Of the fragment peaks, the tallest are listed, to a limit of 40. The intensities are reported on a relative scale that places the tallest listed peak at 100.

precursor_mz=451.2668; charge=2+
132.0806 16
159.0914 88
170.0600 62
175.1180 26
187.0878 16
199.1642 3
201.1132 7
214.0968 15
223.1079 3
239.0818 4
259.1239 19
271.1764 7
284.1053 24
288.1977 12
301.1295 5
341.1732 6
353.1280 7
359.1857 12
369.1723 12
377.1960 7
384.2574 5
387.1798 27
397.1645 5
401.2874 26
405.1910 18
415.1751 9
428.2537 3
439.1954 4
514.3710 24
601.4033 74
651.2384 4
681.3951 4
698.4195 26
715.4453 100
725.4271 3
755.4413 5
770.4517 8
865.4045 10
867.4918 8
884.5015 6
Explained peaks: [(175.1180, "y1+"), (401.2874, "y3+"), (514.3710, "y4+"), (601.4033, "y5+"), (715.4453, "y6+"), (301.1295, "b2+"), (271.1764, "y2-NH3+"), (384.2574, "y3-NH3+"), (698.4195, "y6-NH3+"), (284.1053, "b2-NH3+"), (428.2537, "internal NSLL"), (159.0914, "W immonium")]
Best match: WNSLLIR (prob. 50%) / WNSIILR (prob. 50%)
The sequence fits with Ile and with Leu.
Measured neutral mass: 900.519 Da

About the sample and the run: Proteolysis: trypsin.